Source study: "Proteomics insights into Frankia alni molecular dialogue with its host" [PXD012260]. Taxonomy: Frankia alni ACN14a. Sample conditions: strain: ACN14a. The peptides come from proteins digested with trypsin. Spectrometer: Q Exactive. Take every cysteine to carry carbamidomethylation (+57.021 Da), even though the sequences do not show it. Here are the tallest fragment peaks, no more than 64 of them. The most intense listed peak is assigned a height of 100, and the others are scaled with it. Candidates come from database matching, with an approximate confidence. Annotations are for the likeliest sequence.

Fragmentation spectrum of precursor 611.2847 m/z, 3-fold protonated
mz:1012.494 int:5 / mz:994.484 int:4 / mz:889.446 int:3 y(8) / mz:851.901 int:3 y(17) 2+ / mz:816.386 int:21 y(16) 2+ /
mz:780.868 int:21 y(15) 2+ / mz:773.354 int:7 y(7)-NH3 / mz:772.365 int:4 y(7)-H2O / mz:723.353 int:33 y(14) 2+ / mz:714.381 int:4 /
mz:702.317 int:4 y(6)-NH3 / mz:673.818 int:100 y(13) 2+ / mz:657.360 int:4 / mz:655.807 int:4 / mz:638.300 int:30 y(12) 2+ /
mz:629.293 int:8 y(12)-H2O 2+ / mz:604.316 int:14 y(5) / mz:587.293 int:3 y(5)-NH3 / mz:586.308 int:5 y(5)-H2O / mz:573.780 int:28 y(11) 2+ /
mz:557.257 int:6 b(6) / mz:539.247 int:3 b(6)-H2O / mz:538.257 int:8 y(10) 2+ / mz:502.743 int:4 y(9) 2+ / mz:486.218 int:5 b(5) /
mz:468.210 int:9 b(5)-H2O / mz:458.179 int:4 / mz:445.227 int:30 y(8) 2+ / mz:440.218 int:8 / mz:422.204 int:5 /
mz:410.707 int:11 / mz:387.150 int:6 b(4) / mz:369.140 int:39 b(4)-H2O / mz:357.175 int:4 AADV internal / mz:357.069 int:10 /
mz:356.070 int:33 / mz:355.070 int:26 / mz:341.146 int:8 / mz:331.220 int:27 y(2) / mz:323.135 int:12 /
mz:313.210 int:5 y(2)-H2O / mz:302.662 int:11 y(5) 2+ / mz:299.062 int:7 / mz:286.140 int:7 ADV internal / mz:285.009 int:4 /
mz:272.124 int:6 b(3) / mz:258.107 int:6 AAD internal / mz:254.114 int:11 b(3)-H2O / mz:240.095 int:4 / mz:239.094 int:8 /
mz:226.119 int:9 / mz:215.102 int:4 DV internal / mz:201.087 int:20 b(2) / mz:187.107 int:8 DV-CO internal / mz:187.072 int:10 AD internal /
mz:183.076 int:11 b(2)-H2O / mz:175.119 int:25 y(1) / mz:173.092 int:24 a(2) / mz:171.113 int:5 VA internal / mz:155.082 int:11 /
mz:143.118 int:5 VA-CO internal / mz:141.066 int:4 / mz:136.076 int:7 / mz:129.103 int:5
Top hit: EAADVAEAADVADSADRR, 0.99
Modified residues: none; Precursor error: -1.2 ppm; Explained intensity: 75%; Bond coverage: 13 of 17; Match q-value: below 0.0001; Species: Frankia alni; Residues the ladder does not order: V11-D13, S14-D16